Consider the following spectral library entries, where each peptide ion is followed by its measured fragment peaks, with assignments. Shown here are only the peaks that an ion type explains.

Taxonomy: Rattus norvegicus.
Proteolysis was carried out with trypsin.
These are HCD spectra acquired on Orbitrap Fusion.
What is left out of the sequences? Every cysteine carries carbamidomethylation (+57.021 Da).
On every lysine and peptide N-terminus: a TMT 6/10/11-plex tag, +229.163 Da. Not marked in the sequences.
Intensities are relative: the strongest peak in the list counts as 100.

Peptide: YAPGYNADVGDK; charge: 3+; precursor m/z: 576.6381
<136.076, 49> [imm(Y)]
<155.081, 2> [int PG]
<158.092, 3> [int NA-CO]
<186.087, 7> [int NA]
<230.170, 35> [tag ion]
<278.114, 7> [int YN]
<301.115, 4> [int NAD]
<318.145, 2> [int PGY]
<365.239, 8> [a1]
<376.276, 49> [y1]
<393.234, 33> [b1]
<432.188, 7> [int PGYN]
<436.276, 14> [a2]
<464.271, 79> [b2]
<491.303, 16> [y2]
<503.226, 3> [int PGYNA]
<530.315, 2> [y3-H2O]
<548.325, 100> [y3]
<561.324, 4> [b3]
<590.351, 6> [a4]
<618.253, 5> [int PGYNAD]
<618.345, 99> [b4]
<647.393, 24> [y4]
<744.409, 1> [y5-H2O]
<753.414, 26> [a5]
<762.420, 17> [y5]
<781.409, 39> [b5]
<833.457, 4> [y6]
<867.457, 3> [a6]
<895.452, 13> [b6]
<966.488, 2> [b7]
<1064.489, 5> [b8-NH3]
<1081.515, 15> [b8]
Confidence: very high, 99%

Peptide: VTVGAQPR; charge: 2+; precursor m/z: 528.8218
<158.092, 16> [y1-NH3]
<173.128, 5> [int TV-CO]
<175.119, 21> [y1]
<201.123, 3> [int TV]
<230.170, 100> [tag ion]
<255.145, 85> [y2-NH3]
<257.124, 3> [int GAQ]
<258.145, 4> [int TVG]
<272.172, 34> [y2]
<301.244, 40> [a1]
<329.182, 4> [int TVGA]
<329.239, 37> [b1]
<356.193, 3> [y7-NH3++]
<383.204, 5> [y3-NH3]
<400.230, 5> [y3]
<402.292, 4> [a2]
<412.276, 3> [b2-H2O]
<430.287, 32> [b2]
<471.267, 5> [y4]
<501.361, 9> [a3]
<511.263, 4> [y5-NH3]
<511.345, 4> [b3-H2O]
<519.817, 8> [precursor-H2O++]
<520.310, 4> [precursor-NH3++]
<586.377, 80> [b4]
<610.333, 4> [y6-NH3]
<627.357, 22> [y6]
<629.419, 22> [a5]
<657.414, 72> [b5]
<728.405, 78> [y7]
<757.478, 17> [a6]
<785.472, 46> [b6]
Confidence: very high, 99%